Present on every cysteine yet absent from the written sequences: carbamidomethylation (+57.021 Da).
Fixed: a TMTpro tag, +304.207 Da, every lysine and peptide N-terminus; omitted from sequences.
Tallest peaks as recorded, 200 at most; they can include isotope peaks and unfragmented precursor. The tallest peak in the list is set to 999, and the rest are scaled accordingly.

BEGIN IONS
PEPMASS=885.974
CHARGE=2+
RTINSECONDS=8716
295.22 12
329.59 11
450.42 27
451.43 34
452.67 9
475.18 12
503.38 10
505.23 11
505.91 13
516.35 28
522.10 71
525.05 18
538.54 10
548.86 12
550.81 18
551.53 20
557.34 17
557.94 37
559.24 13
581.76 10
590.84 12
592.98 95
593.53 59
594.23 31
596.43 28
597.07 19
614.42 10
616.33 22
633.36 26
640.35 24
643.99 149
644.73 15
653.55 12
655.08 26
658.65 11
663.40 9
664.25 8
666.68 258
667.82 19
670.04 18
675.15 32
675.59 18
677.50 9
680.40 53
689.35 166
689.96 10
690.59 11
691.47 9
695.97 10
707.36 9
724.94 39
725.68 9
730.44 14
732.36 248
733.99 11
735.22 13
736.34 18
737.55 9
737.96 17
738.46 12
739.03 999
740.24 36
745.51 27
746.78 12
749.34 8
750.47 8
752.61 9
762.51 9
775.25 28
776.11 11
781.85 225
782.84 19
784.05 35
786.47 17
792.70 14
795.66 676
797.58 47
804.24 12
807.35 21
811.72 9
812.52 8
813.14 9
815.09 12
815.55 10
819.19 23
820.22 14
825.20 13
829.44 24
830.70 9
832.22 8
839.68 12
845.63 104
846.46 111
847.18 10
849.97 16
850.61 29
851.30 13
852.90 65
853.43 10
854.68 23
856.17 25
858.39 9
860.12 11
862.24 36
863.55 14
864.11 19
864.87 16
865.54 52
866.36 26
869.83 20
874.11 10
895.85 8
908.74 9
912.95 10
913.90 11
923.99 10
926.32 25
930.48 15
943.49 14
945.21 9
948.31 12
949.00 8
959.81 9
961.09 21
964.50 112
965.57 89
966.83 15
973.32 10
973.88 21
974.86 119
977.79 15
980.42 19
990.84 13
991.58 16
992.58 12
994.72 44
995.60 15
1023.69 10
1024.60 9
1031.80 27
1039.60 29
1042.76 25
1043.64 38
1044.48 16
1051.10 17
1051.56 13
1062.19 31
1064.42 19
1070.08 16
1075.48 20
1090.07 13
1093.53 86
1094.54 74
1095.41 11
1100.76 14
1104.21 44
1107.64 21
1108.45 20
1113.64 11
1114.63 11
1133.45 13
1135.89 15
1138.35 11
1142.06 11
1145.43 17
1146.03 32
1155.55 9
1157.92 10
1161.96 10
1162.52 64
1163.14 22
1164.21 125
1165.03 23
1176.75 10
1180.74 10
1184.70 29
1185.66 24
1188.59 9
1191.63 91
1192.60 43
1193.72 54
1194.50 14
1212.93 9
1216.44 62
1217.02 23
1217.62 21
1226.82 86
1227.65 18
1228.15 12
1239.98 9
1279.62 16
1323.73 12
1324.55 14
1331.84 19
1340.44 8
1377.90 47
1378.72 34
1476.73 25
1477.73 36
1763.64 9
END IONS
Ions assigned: 797.58 y6, 926.32 y7 +E, 1039.60 y8 +L, 633.36 b3 +SLQ, 732.36 b4 +V, 845.63 b5 +L, 974.86 b6 +E, 1031.80 b7 +G, 1191.63 b8 +C, 1377.90 b9 +W, 1476.73 b10 +V, 616.33 b3-NH3, 1192.60 b8 13C, 1378.72 b9 13C
Likeliest peptide: SLQVLEGCWVLY
Assignment confidence: 0.90
Could also be: nothing close
Mods: only the fixed ones
Molecular formula: C76[13C]7H128N16[15N]2O22S
Calculated mass: 1769.9347 Da
Backbone bonds with an ion: 8 of 11
Protein: Gamma-crystallin C (Crygc, Q61597)
Organism: Mus musculus
Measured neutral mass: 1769.933 Da
Specificity: one end was not made by the enzyme

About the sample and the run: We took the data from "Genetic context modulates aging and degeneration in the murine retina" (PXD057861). The sample was obtained from Mus musculus. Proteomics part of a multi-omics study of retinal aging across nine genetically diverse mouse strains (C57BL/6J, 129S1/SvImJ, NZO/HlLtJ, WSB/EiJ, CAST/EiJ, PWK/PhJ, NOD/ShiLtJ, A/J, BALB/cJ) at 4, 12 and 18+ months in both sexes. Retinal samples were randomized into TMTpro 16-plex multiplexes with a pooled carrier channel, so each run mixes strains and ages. Sample conditions: material: retina; mixed conditions: nine mouse strains at 4, 12 and 18 months, both sexes, plus pooled carrier channel. The proteins underwent trypsin digestion. Spectra were acquired by CID fragmentation; the instrument was Orbitrap Eclipse. The fragment scans are low resolution (about ±0.5 m/z).